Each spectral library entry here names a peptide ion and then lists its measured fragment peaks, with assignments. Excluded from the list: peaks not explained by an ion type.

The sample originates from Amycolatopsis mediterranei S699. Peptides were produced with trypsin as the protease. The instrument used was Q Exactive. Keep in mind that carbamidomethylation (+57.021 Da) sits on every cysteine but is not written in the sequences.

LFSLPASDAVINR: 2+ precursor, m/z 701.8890
120.081(16) (immonium F); 141.102(2) (internal PA-CO); 169.098(2) (internal PA); 173.129(7) (internal SL-CO)
175.119(7) (y1+); 201.123(56) (internal SL); 233.164(16) (a2+); 261.160(23) (b2+)
330.181(33) (b3-H2O+); 348.191(21) (b3+); 471.753(14) (y9++); 572.349(11) (y5+)
774.405(9) (y7+); 845.436(9) (y8+); 925.483(2) (y9-NH3+); 942.500(100) (y9+)
1055.570(3) (y10+); 1142.612(16) (y11+)
Estimated probability: 99%